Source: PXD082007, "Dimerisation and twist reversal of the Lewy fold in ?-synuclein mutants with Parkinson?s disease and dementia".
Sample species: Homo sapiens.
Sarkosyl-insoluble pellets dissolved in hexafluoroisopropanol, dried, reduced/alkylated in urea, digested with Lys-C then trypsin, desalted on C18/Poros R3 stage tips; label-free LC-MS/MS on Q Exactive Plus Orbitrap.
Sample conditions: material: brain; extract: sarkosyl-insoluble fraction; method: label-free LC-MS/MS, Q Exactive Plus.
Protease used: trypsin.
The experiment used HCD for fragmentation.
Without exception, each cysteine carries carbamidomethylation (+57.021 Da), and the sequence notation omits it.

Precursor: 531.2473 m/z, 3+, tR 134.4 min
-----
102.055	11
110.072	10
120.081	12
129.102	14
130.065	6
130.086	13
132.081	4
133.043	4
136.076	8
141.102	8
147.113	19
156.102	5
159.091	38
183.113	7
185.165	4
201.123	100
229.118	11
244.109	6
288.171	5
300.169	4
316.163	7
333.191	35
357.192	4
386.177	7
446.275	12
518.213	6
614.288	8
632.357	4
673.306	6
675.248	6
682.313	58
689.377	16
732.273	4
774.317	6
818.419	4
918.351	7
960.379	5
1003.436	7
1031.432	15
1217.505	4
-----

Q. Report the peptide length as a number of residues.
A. The peptide has 13 residues.

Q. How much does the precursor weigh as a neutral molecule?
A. By the relation M = (m/z − 1.00728) × 3, M is 1590.720 Da.

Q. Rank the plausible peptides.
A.
#1 DLGRGDCEGWLWK (prob. 99%)

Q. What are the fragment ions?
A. 201.123 (a2), 682.313 (y11^2+), 159.091 (Imm-W), 333.191 (y2), 147.113 (y1), 689.377 (y5), 129.102 (y1-H2O), 130.086 (y1-NH3), 446.275 (y3), 229.118 (b2), 102.055 (Imm-E), 614.288 (b6), 316.163 (y2-NH3), 386.177 (int(GRGD)), 244.109 (int(GW)), 673.306 (y11-H2O^2+), 774.317 (b7), 960.379 (b9), 300.169 (int(WL)), 133.043 (Imm-C(cam)), 818.419 (y6), 357.192 (int(GWL)), 632.357 (y4)

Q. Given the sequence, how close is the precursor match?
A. Error in ppm: -3.0 (calculated m/z 531.2489).